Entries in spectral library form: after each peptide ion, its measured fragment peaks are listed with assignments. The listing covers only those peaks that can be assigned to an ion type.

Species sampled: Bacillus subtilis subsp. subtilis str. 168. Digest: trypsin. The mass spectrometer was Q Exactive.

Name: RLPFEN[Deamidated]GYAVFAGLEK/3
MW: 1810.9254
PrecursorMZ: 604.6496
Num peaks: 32
102.055 10 immonium E
120.081 28 immonium F
129.102 5 y1-H2O+
130.086 7 y1-NH3+
136.076 100 immonium Y
143.118 14 int. AV-CO
147.113 6 y1+
171.113 5 int. AV
191.118 4 int. FA-CO
207.113 9 int. YA-CO
219.111 4 int. FA
219.149 7 int. VF-CO
235.109 3 int. YA
242.152 3 int. AGL
247.146 3 int. VF
258.144 7 y2-H2O+
270.193 16 b2+
276.159 7 y2+
446.264 11 y4+
486.322 6 a4+
514.318 16 b4+
517.298 22 y5+
643.358 13 b5+
664.366 46 y6+
758.380 9 b6+
763.437 24 y7+
815.408 37 b7+
834.467 15 y8+
978.464 15 b8+
997.551 3 y9+
1021.510 12 a9+
1049.500 18 b9+
Estimated confidence: 0.99

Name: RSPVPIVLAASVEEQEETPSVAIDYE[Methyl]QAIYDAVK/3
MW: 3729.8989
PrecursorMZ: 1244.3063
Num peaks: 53
129.102 10 y1-H2O+
130.087 10 y1-NH3+
147.113 16 y1+
167.082 14 int. SP-H2O
183.150 10 int. PI-CO
185.093 14 int. SP
211.145 13 int. PI
231.098 9 int. ET
240.099 13 int. EQ-H2O
241.083 10 int. EE-H2O
244.140 11 b2+
246.183 10 y2+
258.110 16 int. EQ
259.094 11 int. EE
266.151 16 int. SPV-H2O
284.161 15 int. SPV
310.215 12 int. VPI
317.219 17 y3+
355.197 25 int. PSVA
369.141 10 int. EEQ-H2O
387.153 15 int. EEQ
412.268 17 a4+
431.781 17 b8++
432.248 15 y4+
440.263 86 b4+
494.333 9 int. PIVLA
583.310 11 int. PSVAID
586.862 9 b12-H2O++
595.311 56 y5+
650.403 24 b6+
708.393 19 y6+
749.468 50 b7+
779.431 29 y7+
853.454 11 b16++
862.557 56 b8+
889.450 14 y16-H2O++
898.459 10 y16++
907.488 22 y8+
933.590 37 b9+
1004.630 31 b10+
1050.549 13 y9+
1073.643 27 b11-H2O+
1091.656 15 b11+
1190.726 46 b12+
1213.608 38 y10+
1319.780 20 b13+
1328.640 92 y11+
1441.725 23 y12+
1448.812 20 b14+
1512.755 67 y13+
1611.830 10 y14+
1795.918 100 y16+
1936.004 36 b18+
Estimated confidence: 0.90